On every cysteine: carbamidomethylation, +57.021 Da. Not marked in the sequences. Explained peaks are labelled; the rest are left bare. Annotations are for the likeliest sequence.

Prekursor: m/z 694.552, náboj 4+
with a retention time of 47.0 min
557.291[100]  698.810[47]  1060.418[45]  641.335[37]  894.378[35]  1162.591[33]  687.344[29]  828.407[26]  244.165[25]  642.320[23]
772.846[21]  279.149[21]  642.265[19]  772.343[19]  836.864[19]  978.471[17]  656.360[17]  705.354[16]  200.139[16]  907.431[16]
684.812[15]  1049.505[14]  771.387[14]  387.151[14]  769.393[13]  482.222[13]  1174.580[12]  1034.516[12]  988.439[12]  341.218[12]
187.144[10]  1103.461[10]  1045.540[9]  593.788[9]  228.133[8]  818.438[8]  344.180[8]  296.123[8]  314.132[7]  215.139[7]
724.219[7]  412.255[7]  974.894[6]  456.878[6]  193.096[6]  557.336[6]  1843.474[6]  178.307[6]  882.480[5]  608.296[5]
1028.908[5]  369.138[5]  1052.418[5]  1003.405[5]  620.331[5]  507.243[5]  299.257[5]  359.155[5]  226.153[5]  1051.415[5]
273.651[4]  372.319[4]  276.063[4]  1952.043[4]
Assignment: none found
Precursor neutral mass: 2774.179 Da

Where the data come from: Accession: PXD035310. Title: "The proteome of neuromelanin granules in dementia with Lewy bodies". The biological material was derived from Homo sapiens. The proteins underwent trypsin digestion. Peptides were fragmented with HCD and the spectra were recorded on Orbitrap Fusion Lumos.